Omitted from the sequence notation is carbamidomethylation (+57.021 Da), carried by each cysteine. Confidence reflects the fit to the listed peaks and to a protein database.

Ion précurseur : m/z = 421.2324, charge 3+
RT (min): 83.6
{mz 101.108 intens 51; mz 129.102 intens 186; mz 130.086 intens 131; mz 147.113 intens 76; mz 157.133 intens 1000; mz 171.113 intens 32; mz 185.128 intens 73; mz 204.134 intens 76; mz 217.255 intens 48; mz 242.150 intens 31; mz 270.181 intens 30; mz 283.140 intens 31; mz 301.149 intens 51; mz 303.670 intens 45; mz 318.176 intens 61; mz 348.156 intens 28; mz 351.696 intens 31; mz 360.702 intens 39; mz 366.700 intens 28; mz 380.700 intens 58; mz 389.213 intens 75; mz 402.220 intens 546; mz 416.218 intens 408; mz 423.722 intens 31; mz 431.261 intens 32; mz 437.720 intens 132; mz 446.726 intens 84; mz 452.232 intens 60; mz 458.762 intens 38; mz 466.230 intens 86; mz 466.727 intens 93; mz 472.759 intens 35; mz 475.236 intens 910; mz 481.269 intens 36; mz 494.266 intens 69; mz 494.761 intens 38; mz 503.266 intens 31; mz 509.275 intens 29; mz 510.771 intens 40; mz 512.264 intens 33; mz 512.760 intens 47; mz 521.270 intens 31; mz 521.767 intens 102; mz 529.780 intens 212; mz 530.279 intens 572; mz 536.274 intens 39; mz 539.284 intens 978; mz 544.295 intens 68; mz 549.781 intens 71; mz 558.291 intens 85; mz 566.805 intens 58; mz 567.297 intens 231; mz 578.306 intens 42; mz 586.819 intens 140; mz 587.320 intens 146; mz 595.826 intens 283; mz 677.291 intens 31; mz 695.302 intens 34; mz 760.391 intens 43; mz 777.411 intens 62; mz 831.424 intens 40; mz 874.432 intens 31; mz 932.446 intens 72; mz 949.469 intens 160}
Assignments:
| m/z | ion |
|---|---|
| 157.133 | a2 |
| 539.284 | y10(2+) |
| 530.279 | y10-H2O(2+) |
| 595.826 | y11(2+) |
| 129.102 | y1-H2O |
| 587.320 | y11-H2O(2+) 13C |
| 586.819 | y11-H2O(2+) |
| 130.086 | y1-NH3 |
| 147.113 | y1 |
| 204.134 | y2 |
| 185.128 | b2 |
| 318.176 | y3 |
| 301.149 | y3-NH3 |
| 101.108 | K immonium |
| 510.771 | y9(2+) |
| 831.424 | b8 |
| 695.302 | y6 |
| 171.113 | internal IG |
| 431.261 | y4 |
| 677.291 | y6-H2O |
| 242.150 | b3 |
| 270.181 | internal GLV |
| 348.156 | y6(2+) |
ID: AIGLVIPELNGK + a calcium ion in place of two protons (+37.947 Da) (site open) [0.90]
Protein match: Glyceraldehyde-3-phosphate dehydrogenase (gapC, Q8DVV3)
Location: 218-229
Precursor neutral mass: 1260.675 Da

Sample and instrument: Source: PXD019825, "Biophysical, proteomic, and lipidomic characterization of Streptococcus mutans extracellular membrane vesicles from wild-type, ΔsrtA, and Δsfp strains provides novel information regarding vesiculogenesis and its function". organism=Streptococcus mutans serotype C. Experimental condition: material: cytoplasmic membrane; medium: Terleckyj defined medium; genotype: wild type. The digestion used trypsin. Data were collected on Q Exactive HF.